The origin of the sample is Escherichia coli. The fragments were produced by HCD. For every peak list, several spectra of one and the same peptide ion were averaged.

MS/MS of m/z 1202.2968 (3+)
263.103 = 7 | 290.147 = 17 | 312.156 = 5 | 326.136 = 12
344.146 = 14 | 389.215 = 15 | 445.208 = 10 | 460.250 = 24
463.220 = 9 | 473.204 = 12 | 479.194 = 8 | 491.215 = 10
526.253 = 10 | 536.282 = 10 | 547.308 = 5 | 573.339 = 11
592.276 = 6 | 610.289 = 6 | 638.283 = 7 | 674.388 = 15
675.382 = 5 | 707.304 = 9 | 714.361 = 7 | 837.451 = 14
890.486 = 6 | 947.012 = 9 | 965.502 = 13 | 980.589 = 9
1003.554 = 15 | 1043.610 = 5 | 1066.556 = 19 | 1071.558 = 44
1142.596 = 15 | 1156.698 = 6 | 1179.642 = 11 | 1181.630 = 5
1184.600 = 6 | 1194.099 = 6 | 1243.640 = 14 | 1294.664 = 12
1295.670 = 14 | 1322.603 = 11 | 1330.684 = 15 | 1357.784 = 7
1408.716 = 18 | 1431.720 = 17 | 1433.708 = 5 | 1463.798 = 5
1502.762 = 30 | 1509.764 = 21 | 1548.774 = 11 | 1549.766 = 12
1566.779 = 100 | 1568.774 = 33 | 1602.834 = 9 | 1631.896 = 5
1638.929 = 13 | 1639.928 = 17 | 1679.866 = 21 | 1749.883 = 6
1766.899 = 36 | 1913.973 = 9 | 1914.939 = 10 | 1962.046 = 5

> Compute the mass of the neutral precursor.
Neutral mass: 3603.869 Da; formula: (m/z − 1.00728) × 3.

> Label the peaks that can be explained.
290.147 -> y2, 389.215 -> y3, 460.250 -> y4, 573.339 -> y5, 674.388 -> y6, 837.451 -> y7, 965.502 -> y8, 1066.556 -> y9, 1179.642 -> y10, 1294.664 -> y11, 1408.716 -> y12, 1509.764 -> y13, 1566.779 -> y14, 1679.866 -> y15, 1766.899 -> y16, 1913.973 -> y17, 1548.774 -> y14-H2O, 1549.766 -> y14-NH3, 1749.883 -> y16-NH3, 1194.099 -> y21-NH3²⁺, 263.103 -> int. DF, 326.136 -> int. EVD-H2O, 344.146 -> int. EVD, 491.215 -> int. EVDF, 675.382 -> y6 iso1, 1295.670 -> y11 iso1

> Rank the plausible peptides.
PAAATIARHLAKEVDFFSIGTNDLTQYTLAVDR (99%)